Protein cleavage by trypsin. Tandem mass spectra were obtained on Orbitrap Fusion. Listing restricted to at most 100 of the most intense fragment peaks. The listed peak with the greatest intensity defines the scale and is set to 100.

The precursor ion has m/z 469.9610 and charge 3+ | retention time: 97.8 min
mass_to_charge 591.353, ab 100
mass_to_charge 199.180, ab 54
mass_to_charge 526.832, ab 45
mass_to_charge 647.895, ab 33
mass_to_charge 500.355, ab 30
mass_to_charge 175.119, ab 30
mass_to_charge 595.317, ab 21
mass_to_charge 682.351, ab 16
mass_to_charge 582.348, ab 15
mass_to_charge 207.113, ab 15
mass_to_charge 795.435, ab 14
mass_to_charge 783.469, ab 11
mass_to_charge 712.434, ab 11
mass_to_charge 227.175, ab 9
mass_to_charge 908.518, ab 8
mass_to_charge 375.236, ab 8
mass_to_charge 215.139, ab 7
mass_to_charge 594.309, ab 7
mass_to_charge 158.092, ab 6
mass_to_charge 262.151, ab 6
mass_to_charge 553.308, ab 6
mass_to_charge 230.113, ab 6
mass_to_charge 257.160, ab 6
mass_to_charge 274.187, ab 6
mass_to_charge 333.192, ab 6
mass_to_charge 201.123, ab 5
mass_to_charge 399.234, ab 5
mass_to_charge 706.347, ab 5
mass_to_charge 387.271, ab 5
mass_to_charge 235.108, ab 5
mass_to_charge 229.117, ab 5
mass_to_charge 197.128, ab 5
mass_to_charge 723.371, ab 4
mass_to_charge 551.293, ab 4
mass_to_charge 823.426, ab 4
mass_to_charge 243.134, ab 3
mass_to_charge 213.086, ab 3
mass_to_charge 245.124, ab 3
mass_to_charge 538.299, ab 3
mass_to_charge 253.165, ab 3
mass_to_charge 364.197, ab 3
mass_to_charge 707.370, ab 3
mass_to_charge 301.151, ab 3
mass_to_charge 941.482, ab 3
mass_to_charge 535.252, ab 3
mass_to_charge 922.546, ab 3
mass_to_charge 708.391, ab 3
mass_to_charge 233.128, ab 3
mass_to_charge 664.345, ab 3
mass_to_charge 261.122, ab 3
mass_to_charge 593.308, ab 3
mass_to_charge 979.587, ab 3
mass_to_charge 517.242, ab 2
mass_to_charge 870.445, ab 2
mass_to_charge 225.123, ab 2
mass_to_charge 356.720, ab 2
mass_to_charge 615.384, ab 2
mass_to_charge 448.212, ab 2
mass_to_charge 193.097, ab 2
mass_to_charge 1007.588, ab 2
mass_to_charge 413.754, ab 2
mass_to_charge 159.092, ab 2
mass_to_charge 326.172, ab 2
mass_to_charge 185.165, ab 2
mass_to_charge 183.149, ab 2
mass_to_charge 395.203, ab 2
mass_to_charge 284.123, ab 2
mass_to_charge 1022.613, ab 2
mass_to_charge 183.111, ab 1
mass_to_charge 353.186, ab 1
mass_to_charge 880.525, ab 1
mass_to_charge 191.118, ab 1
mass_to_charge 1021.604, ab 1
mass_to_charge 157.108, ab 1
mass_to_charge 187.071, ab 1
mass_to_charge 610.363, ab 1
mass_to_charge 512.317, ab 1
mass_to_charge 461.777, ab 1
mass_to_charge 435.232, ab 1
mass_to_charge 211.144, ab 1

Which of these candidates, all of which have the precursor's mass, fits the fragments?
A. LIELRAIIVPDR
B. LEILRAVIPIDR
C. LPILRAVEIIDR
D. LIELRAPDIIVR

Choice D (LIELRAPDIIVR).

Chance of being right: 99%
Fragment annotation:
y1 +R 175.119
y2 +V 274.187
y3 +I 387.271
y4 +I 500.355
y5 +D 615.384
y6 +P 712.434
y6 2+ 356.720
y7 +A 783.469
y9 2+ +LR 526.832
y10 2+ +E 591.353
y11 2+ +I 647.895
b2 +LI 227.175
b8 908.518
b9 +I 1021.604
y1-H2O 157.108
y1-NH3 158.092
y2-NH3 257.160
y8-NH3 922.546
y8-NH3 2+ 461.777
y10-H2O 2+ 582.348
a2 199.180
a8 880.525
internal-DI-CO 201.123
internal-PD 213.086
internal-IE-CO 215.139
internal-IE-H2O 225.123
internal-DI 229.117
internal-IE 243.134
internal-APD 284.123
internal-PDI 326.172
internal-ELR 399.234
internal-IELR 512.317